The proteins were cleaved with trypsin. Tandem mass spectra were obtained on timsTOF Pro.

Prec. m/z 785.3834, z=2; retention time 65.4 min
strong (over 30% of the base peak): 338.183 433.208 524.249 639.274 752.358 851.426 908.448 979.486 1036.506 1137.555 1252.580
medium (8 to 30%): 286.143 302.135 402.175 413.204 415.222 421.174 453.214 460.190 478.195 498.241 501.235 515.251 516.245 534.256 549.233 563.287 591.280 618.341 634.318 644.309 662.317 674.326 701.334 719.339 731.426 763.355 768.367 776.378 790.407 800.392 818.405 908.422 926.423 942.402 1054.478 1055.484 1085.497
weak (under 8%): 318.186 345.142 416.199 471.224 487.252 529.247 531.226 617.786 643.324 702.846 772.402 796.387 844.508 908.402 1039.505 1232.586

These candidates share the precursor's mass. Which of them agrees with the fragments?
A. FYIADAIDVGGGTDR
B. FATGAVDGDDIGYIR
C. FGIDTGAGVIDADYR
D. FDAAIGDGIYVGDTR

Choose C, FGIDTGAGVIDADYR. Totals of matched b and y ions: 0 for A, 4 for B, 19 for C and 1 for D.

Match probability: 0.99
Annotated peaks: 338.183 (y(2)); 453.214 (y(3)); 524.249 (y(4)); 639.274 (y(5)); 752.358 (y(6)); 851.426 (y(7)); 908.448 (y(8)); 979.486 (y(9)); 1036.506 (y(10)); 1137.555 (y(11)); 1252.580 (y(12)); 318.186 (b(3)); 433.208 (b(4)); 534.256 (b(5)); 591.280 (b(6)); 662.317 (b(7)); 719.339 (b(8)); 818.405 (b(9)); 1232.586 (b(13)); 617.786 (y(12)-H2O²⁺); 674.326 (y(13)-H2O²⁺); 702.846 (y(14)-H2O²⁺); 516.245 (b(5)-H2O); 644.309 (b(7)-H2O); 701.334 (b(8)-H2O); 800.392 (b(9)-H2O); 563.287 (a(6)); 634.318 (a(7)); 790.407 (a(9)); 776.378 (precursor-H2O²⁺); 286.143 (internal-GID); 345.142 (internal-DTGA)